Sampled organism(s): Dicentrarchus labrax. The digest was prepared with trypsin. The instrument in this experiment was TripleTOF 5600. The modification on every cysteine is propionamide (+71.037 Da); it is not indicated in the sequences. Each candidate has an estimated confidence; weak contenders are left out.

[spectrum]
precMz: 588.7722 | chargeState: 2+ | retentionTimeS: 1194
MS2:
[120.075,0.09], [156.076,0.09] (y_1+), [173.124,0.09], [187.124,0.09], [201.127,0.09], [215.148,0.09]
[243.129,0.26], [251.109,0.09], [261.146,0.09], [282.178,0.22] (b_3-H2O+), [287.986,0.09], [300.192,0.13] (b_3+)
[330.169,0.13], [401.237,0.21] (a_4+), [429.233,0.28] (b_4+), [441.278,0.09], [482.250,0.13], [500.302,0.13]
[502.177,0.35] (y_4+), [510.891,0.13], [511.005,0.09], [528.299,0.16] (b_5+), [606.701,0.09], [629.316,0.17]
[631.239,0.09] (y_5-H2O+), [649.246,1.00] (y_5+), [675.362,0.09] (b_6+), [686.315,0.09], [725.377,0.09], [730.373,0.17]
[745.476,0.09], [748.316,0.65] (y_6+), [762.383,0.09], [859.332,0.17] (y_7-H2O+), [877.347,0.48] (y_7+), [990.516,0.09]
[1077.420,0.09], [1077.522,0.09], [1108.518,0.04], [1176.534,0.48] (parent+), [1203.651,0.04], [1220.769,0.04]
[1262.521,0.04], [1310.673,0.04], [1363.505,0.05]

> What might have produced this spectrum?
- VSLEVFGCDH, 0.99

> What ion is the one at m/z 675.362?
The annotation at m/z 675.362 is b_6+, which stands for the first 6 residues (VSLEVF), charge 1+.

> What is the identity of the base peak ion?
That peak, m/z 649.246, is y_5+: the last 5 residues (FGCDH), charge 1+.